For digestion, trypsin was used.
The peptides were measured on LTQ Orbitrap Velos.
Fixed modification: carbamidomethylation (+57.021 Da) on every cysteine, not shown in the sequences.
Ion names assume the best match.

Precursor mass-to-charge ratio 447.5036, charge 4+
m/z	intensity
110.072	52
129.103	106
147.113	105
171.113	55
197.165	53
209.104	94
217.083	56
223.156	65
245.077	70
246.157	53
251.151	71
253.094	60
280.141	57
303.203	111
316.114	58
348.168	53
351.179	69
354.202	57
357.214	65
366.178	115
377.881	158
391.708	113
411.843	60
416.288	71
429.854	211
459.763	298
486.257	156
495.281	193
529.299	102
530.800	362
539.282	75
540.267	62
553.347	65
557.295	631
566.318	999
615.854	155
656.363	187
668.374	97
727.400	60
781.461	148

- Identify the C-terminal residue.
  K (lysine).

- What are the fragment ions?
  y1 +K = 147.113, y3 +GV = 303.203, y4 +L = 416.288, y5 +H = 553.347, y6 +D = 668.374, y7 +L = 781.461, y8++ +H = 459.763, y9++ +A = 495.281, y10++ +A = 530.800, y10+++ = 354.202, y11++ +A = 566.318, y11+++ = 377.881, y12++ +V = 615.854, b3 +KLD = 357.214, b4 +E = 486.257, b5 +A = 557.295, b6 +V = 656.363, b7 +A = 727.400, y1-H2O = 129.103, b5-H2O = 539.282, b5-NH3 = 540.267, a5 = 529.299, internal AV = 171.113, internal AH = 209.104, internal DE-CO = 217.083, internal HL-CO = 223.156, internal DE = 245.077, internal HL = 251.151, internal DH = 253.094, internal AAH = 280.141, internal DEA = 316.114, internal AAAH = 351.179, internal HLD = 366.178, imm. H = 110.072

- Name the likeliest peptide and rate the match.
  KLDEAVAAAHLDHLGVK
Confidence in the match: 0.99

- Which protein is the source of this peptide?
  Adenosylhomocysteinase (MGAL_10B091492, A0A8B6DSL8), residues 390 to 406.